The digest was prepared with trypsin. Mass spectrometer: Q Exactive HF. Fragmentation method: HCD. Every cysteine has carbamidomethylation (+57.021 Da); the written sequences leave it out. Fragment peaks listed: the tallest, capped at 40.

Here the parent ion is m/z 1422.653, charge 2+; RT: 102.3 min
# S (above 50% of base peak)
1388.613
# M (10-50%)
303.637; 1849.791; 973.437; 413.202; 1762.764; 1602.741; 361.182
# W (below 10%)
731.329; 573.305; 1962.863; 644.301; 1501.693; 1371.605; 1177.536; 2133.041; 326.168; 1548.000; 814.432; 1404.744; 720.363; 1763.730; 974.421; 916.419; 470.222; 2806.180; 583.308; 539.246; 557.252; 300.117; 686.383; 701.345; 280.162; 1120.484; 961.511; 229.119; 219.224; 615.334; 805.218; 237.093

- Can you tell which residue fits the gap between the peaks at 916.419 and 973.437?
  Taking the difference yields 57.018, in agreement with glycine (G), residue mass 57.021.

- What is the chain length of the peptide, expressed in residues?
  A total of 28 residues.

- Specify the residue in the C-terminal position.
  It is arginine (R).

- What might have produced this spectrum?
  * SPLDPDSGLLSCTLPNGFGGQSGPEGER (confident, 99%)

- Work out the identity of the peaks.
  - 229.119: internal-LD
- 280.162: b3-H2O
- 300.117: internal-PDS
- 326.168: internal-PLD
- 361.182: y3
- 413.202: b4
- 470.222: internal-PDSGL
- 583.308: internal-PDSGLL
- 644.301: y6
- 731.329: y7
- 916.419: y9
- 973.437: y10
- 1120.484: y11
- 1177.536: y12
- 1371.605: y14-NH3
- 1388.613: y14
- 1501.693: y15
- 1602.741: y16
- 1762.764: y17
- 1849.791: y18
- 1962.863: y19
- 2133.041: y21

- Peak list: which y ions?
  y3, y6, y7, y9, y10, y11, y12, y14, y15, y16, y17, y18, y19 and y21.